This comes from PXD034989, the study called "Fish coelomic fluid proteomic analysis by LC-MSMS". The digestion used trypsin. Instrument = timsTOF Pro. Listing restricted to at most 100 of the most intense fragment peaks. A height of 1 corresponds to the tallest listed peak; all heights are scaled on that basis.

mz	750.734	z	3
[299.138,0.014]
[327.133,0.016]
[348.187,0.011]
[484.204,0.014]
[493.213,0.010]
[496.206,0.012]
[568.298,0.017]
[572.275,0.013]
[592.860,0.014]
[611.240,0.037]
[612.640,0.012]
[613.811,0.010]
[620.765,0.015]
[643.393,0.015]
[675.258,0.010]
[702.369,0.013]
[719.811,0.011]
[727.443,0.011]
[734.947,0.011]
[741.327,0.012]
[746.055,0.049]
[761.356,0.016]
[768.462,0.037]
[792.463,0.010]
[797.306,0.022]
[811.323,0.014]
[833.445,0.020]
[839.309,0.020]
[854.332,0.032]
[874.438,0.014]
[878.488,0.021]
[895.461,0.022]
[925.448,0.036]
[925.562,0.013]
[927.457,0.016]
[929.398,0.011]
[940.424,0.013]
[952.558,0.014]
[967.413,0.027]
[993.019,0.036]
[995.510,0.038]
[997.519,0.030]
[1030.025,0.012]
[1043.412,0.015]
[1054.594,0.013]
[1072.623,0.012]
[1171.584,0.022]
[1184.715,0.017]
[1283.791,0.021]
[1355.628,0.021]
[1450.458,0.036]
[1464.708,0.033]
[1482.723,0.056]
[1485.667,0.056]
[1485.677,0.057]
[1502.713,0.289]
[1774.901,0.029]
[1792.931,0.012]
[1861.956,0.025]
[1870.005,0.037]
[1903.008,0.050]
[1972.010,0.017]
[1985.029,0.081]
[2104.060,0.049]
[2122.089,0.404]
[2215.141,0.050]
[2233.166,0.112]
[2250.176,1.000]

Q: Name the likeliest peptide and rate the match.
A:
- KHDDDGEGIVLFRPPLLSNK	0.99

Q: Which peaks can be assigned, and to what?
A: y3 at 348.19 | b9++ at 484.20 | b4 at 496.21 | y10++ at 592.86 | b5 at 611.24 | y13++ at 727.44 | y7 at 768.46 | b7 at 797.31 | b8 at 854.33 | b16++ at 895.46 | b9 at 967.41 | y18++ at 993.02 | b18++ at 995.51 | y9-NH3 at 1054.59 | y10 at 1184.72 | y11 at 1283.79 | b13-H2O at 1464.71 | b13 at 1482.72 | y17 at 1870.01 | b17 at 1903.01 | b18-H2O at 1972.01 | y18 at 1985.03 | b19 at 2104.06 | y19 at 2122.09 | precursor at 2250.18